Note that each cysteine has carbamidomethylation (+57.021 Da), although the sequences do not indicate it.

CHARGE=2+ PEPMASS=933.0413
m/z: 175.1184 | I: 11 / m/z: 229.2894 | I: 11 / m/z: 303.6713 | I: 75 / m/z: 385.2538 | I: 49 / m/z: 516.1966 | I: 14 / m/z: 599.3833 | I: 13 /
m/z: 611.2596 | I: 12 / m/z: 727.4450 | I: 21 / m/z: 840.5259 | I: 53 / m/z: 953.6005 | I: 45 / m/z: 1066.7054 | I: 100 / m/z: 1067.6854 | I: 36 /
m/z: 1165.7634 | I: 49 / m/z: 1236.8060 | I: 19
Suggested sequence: LGLDDDAVLLLQTIPLR (secure)
Elemental formula: C84H145N21O26
Monoisotopic mass: 1864.0670 Da
Precursor error: +0.6 ppm
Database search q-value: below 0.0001
Protein: Cyanate hydratase (cynS, A0A0J5WLJ7)
Position in protein: 65-81
Measured neutral mass: 1864.068 Da
Stretches of unproven order: L1-D6, T13-I14, P15-L16
Peak annotations: 175.1184 is y1, 385.2538 is y3, 599.3833 is y5, 727.4450 is y6, 840.5259 is y7, 953.6005 is y8, 1066.7054 is y9, 1165.7634 is y10, 1236.8060 is y11, 611.2596 is b6-H2O

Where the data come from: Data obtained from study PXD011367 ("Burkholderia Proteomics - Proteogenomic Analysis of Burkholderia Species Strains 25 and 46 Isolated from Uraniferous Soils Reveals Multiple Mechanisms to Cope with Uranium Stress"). The sample was sourced from Burkholderia sp. H5.7(2011). Recorded for this sample: strain: SRS-46; genome: SAMN08567954; material: cells; treatment: uranyl nitrate; dose: 1000 µM uranium; time: 1 day; medium: 4 M medium with 0.04% yeast extract. The proteins were cleaved with trypsin. Acquisition was done on Q Exactive.